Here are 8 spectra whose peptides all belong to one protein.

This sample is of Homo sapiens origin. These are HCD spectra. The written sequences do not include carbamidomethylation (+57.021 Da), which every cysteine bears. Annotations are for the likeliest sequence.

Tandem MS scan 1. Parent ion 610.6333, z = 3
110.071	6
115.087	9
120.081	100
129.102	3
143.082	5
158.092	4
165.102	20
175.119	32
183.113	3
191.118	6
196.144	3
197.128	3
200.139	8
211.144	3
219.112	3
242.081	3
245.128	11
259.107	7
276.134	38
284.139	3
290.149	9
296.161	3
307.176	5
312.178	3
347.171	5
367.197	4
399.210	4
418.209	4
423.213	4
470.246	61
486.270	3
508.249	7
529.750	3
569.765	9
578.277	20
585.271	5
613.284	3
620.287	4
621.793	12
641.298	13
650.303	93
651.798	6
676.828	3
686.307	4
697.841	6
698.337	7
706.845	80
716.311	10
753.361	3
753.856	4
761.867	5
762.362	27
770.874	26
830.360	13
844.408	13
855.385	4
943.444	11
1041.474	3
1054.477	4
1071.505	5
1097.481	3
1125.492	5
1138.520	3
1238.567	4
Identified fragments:
| m/z | ion |
|---|---|
| 110.071 | immonium H |
| 115.087 | a(2)+ |
| 120.081 | immonium F |
| 143.082 | b(2)+ |
| 191.118 | int AF-CO |
| 219.112 | int AF |
| 276.134 | int FQ |
| 284.139 | int PW |
| 290.149 | b(3)+ |
| 347.171 | int AFQ |
| 418.209 | b(4)+ |
| 529.750 | y(8)++ |
| 569.765 | y(9)-NH3++ |
| 578.277 | y(9)++ |
| 613.284 | y(10)-NH3++ |
| 621.793 | y(10)++ |
| 641.298 | y(11)-H2O++ |
| 650.303 | y(11)++ |
| 697.841 | y(12)-H2O++ |
| 698.337 | y(12)-NH3++ |
| 706.845 | y(12)++ |
| 716.311 | y(6)+ |
| 761.867 | y(13)-H2O++ |
| 762.362 | y(13)-NH3++ |
| 770.874 | y(13)++ |
| 844.408 | y(14)++ |
| 855.385 | y(7)-NH3+ |
| 1041.474 | y(8)-NH3+ |
| 1138.520 | y(9)-NH3+ |
Candidate: AAFQLGSPWRRMDASH
P(correct): 98%

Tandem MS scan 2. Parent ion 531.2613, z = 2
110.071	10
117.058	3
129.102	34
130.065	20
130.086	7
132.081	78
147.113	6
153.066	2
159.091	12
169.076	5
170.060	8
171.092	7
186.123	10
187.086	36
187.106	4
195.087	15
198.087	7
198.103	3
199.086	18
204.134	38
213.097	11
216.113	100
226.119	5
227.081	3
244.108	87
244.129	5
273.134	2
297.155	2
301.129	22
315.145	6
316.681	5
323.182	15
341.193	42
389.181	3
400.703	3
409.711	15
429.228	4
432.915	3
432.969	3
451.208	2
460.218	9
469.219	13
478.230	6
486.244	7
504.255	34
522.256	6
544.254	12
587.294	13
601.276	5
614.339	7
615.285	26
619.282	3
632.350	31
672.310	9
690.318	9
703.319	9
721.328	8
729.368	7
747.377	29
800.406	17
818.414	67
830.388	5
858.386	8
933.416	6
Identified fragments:
| m/z | ion |
|---|---|
| 110.071 | immonium H |
| 129.102 | y(1)-H2O+ |
| 130.086 | y(1)-NH3+ |
| 147.113 | y(1)+ |
| 159.091 | immonium W |
| 186.123 | y(2)-H2O+ |
| 187.106 | y(2)-NH3+ |
| 195.087 | int HG |
| 204.134 | y(2)+ |
| 216.113 | a(2)+ |
| 244.108 | b(2)+ |
| 244.129 | int DK |
| 273.134 | int YH-CO |
| 301.129 | int YH |
| 315.145 | b(3)+ |
| 316.681 | y(5)++ |
| 323.182 | y(3)-H2O+ |
| 341.193 | y(3)+ |
| 400.703 | y(7)-H2O++ |
| 409.711 | y(7)++ |
| 478.230 | int ADKY |
| 486.244 | y(4)-H2O+ |
| 504.255 | y(4)+ |
| 522.256 | p-H2O++ |
| 544.254 | int DKYH |
| 632.350 | y(5)+ |
| 703.319 | b(6)-H2O+ |
| 721.328 | b(6)+ |
| 729.368 | y(6)-H2O+ |
| 747.377 | y(6)+ |
| 800.406 | y(7)-H2O+ |
| 818.414 | y(7)+ |
| 830.388 | a(7)+ |
| 858.386 | b(7)+ |
Candidate: GWADKYHGK
P(correct): 99%

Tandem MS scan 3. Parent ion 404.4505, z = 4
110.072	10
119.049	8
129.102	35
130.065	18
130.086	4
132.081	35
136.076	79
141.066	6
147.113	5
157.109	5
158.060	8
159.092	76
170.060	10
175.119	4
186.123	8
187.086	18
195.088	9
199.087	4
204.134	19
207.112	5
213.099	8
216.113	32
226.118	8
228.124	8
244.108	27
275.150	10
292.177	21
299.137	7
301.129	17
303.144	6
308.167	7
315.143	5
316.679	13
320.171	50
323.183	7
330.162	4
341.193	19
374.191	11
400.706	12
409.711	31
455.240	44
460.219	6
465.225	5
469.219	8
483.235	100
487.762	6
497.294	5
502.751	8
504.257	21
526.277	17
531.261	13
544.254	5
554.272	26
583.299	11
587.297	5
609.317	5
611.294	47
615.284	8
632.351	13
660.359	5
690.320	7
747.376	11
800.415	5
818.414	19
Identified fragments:
| m/z | ion |
|---|---|
| 110.072 | immonium H |
| 129.102 | y(1)-H2O+ |
| 130.086 | y(1)-NH3+ |
| 136.076 | immonium Y |
| 147.113 | y(1)+ |
| 159.092 | immonium W |
| 186.123 | y(2)-H2O+ |
| 195.088 | int HG |
| 204.134 | y(2)+ |
| 216.113 | int GW-CO |
| 244.108 | int GW |
| 292.177 | a(2)+ |
| 301.129 | int YH |
| 303.144 | b(2)-NH3+ |
| 308.167 | y(5)-NH3++ |
| 315.143 | int AGW |
| 316.679 | y(5)++ |
| 320.171 | b(2)+ |
| 323.183 | y(3)-H2O+ |
| 341.193 | y(3)+ |
| 374.191 | y(6)++ |
| 400.706 | y(7)-H2O++ |
| 409.711 | y(7)++ |
| 455.240 | a(3)+ |
| 465.225 | b(3)-H2O+ |
| 483.235 | b(3)+ |
| 502.751 | y(8)++ |
| 504.257 | y(4)+ |
| 526.277 | a(4)+ |
| 531.261 | y(9)++ |
| 544.254 | int DKYH |
| 554.272 | b(4)+ |
| 583.299 | a(5)+ |
| 611.294 | b(5)+ |
| 632.351 | y(5)+ |
| 747.376 | y(6)+ |
| 818.414 | y(7)+ |
Candidate: RYYAGWADKYHGK
P(correct): 99%

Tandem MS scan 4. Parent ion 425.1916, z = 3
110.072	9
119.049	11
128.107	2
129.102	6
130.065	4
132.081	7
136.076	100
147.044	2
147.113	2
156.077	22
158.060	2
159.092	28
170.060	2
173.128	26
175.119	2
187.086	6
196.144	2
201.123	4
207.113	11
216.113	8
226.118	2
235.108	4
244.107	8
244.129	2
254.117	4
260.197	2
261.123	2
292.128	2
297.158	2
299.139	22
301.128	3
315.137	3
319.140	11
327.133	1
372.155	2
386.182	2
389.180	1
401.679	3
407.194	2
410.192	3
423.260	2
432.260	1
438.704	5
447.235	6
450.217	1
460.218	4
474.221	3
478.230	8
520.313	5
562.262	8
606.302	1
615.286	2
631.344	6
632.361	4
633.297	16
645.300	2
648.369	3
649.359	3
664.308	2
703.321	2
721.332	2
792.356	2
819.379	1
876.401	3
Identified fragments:
| m/z | ion |
|---|---|
| 110.072 | immonium H |
| 136.076 | immonium Y |
| 156.077 | y(1)+ |
| 159.092 | immonium W |
| 207.113 | int YA-CO |
| 216.113 | int GW-CO |
| 235.108 | int YA |
| 244.107 | int GW |
| 244.129 | int DK |
| 292.128 | int YAG |
| 299.139 | a(2)+ |
| 301.128 | y(2)-H2O+ |
| 319.140 | y(2)+ |
| 327.133 | b(2)+ |
| 386.182 | int AGWA |
| 401.679 | y(6)-NH3++ |
| 407.194 | int DKY |
| 410.192 | y(6)++ |
| 438.704 | y(7)++ |
| 447.235 | y(3)+ |
| 474.221 | y(8)++ |
| 478.230 | int ADKY |
| 562.262 | y(4)+ |
| 615.286 | y(5)-H2O+ |
| 633.297 | y(5)+ |
| 819.379 | y(6)+ |
| 876.401 | y(7)+ |
Candidate: YYAGWADKYH
P(correct): 99%

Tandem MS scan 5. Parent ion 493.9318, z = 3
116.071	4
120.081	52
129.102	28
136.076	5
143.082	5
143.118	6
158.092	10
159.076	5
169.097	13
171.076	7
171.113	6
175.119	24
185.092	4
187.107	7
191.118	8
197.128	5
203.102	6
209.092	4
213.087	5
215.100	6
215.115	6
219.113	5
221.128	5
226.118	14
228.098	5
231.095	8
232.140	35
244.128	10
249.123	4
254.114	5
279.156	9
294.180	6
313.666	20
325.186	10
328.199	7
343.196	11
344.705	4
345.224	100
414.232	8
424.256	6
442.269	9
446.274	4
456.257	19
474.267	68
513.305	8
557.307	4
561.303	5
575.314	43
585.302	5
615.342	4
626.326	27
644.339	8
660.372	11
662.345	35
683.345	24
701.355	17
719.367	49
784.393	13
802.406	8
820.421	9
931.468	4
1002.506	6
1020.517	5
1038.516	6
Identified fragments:
| m/z | ion |
|---|---|
| 120.081 | immonium F |
| 143.118 | int VA-CO |
| 158.092 | y(1)-NH3+ |
| 159.076 | int TG |
| 171.113 | int VA |
| 175.119 | y(1)+ |
| 187.107 | a(2)+ |
| 191.118 | int AF-CO |
| 215.100 | b(2)+ |
| 215.115 | y(2)-NH3+ |
| 219.113 | int AF |
| 221.128 | int FT-CO |
| 232.140 | y(2)+ |
| 244.128 | int DK |
| 249.123 | int FT |
| 279.156 | y(5)-H2O++ |
| 325.186 | b(3)-H2O+ |
| 328.199 | y(3)-NH3+ |
| 343.196 | b(3)+ |
| 345.224 | y(3)+ |
| 414.232 | int DKVA |
| 424.256 | b(4)-H2O+ |
| 442.269 | b(4)+ |
| 446.274 | int KVAF |
| 456.257 | y(4)-H2O+ |
| 474.267 | y(4)+ |
| 513.305 | b(5)+ |
| 557.307 | y(5)-H2O+ |
| 575.314 | y(5)+ |
| 644.339 | y(6)-H2O+ |
| 660.372 | b(6)+ |
| 662.345 | y(6)+ |
| 701.355 | y(7)-H2O+ |
| 719.367 | y(7)+ |
| 802.406 | y(8)-H2O+ |
| 820.421 | y(8)+ |
| 1020.517 | y(10)-H2O+ |
| 1038.516 | y(10)+ |
Candidate: VDKVAFTGSTEIGR
P(correct): 99%

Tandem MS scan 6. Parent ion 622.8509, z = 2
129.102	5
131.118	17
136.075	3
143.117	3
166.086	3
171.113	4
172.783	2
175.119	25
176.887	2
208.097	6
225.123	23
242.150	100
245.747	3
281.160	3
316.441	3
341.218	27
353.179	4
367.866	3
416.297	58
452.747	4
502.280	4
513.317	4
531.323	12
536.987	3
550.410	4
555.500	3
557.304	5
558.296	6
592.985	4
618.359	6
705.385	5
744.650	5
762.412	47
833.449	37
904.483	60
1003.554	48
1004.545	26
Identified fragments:
| m/z | ion |
|---|---|
| 143.117 | int VA-CO |
| 171.113 | int VA |
| 175.119 | y(1)+ |
| 225.123 | b(2)-NH3+ |
| 242.150 | b(2)+ |
| 341.218 | b(3)+ |
| 416.297 | y(3)+ |
| 452.747 | y(9)++ |
| 502.280 | y(10)++ |
| 513.317 | y(4)-H2O+ |
| 531.323 | y(4)+ |
| 557.304 | y(11)-H2O++ |
| 618.359 | y(5)+ |
| 705.385 | y(6)+ |
| 762.412 | y(7)+ |
| 833.449 | y(8)+ |
| 904.483 | y(9)+ |
| 1003.554 | y(10)+ |
Candidate: IQVAAGSSN(deam)LKR
P(correct): 99%

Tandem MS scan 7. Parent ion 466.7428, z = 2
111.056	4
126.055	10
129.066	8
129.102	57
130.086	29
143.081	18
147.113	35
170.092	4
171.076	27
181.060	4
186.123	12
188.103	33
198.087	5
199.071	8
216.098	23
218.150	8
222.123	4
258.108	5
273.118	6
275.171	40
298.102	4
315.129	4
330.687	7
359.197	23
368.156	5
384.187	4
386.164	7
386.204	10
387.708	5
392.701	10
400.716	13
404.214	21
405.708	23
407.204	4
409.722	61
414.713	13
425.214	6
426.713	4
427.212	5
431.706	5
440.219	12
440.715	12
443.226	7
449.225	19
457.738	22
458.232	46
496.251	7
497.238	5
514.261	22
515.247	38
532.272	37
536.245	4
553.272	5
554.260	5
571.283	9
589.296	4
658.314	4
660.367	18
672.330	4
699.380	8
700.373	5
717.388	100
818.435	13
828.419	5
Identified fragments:
| m/z | ion |
|---|---|
| 129.066 | int GA |
| 129.102 | y(1)-H2O+ |
| 130.086 | y(1)-NH3+ |
| 147.113 | y(1)+ |
| 186.123 | int GK |
| 188.103 | a(2)+ |
| 198.087 | b(2)-H2O+ |
| 199.071 | b(2)-NH3+ |
| 216.098 | b(2)+ |
| 218.150 | y(2)+ |
| 258.108 | int QE |
| 273.118 | b(3)+ |
| 275.171 | y(3)+ |
| 315.129 | int QEG |
| 330.687 | y(6)++ |
| 359.197 | y(7)++ |
| 384.187 | b(4)-NH3+ |
| 386.164 | int QEGA |
| 386.204 | y(4)-H2O+ |
| 400.716 | y(8)-H2O++ |
| 404.214 | y(4)+ |
| 409.722 | y(8)++ |
| 443.226 | int GKQE |
| 457.738 | p-H2O++ |
| 458.232 | p-NH3++ |
| 514.261 | y(5)-H2O+ |
| 515.247 | y(5)-NH3+ |
| 532.272 | y(5)+ |
| 658.314 | b(6)+ |
| 660.367 | y(6)+ |
| 699.380 | y(7)-H2O+ |
| 717.388 | y(7)+ |
| 818.435 | y(8)+ |
Candidate: NTGKQEGAK
P(correct): 99%

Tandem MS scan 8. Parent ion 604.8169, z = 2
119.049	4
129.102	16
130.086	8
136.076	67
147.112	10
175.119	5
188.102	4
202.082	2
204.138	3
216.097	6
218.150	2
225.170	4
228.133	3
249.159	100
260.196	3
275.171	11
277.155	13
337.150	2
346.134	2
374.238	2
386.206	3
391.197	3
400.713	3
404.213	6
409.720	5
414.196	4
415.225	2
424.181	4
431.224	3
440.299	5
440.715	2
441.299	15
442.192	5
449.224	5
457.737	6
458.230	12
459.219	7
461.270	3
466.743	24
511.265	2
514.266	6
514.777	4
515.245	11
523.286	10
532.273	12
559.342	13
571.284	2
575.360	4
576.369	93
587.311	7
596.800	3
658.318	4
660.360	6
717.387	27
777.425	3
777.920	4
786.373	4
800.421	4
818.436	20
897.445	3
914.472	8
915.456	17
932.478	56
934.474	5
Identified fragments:
| m/z | ion |
|---|---|
| 129.102 | y(1)-H2O+ |
| 130.086 | y(1)-NH3+ |
| 136.076 | immonium Y |
| 147.112 | y(1)+ |
| 188.102 | int NT-CO |
| 216.097 | int NT |
| 218.150 | y(2)+ |
| 228.133 | int IN |
| 249.159 | a(2)+ |
| 275.171 | y(3)+ |
| 277.155 | b(2)+ |
| 386.206 | y(4)-H2O+ |
| 391.197 | b(3)+ |
| 400.713 | y(8)-H2O++ |
| 404.213 | y(4)+ |
| 409.720 | y(8)++ |
| 457.737 | y(9)-H2O++ |
| 458.230 | y(9)-NH3++ |
| 459.219 | b(8)-NH3++ |
| 466.743 | y(9)++ |
| 514.266 | y(5)-H2O+ |
| 514.777 | y(10)-NH3++ |
| 515.245 | y(5)-NH3+ |
| 523.286 | y(10)++ |
| 532.273 | y(5)+ |
| 660.360 | y(6)+ |
| 717.387 | y(7)+ |
| 800.421 | y(8)-H2O+ |
| 818.436 | y(8)+ |
| 914.472 | y(9)-H2O+ |
| 915.456 | y(9)-NH3+ |
| 932.478 | y(9)+ |
Candidate: YINTGKQEGAK
P(correct): 99%

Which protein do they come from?
Aldehyde dehydrogenase, mitochondrial (ALDH2, P05091).

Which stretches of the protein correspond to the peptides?
AAFQLGSPWRRMDASH (85-100), RYYAGWADKYHGK (147-159), YYAGWADKYH (148-157), GWADKYHGK (151-159), VDKVAFTGSTEIGR (255-268), IQVAAGSSNLKR (270-281), YINTGKQEGAK (373-383), NTGKQEGAK (375-383).

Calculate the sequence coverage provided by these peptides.
13% coverage, from 66 of 517 residues.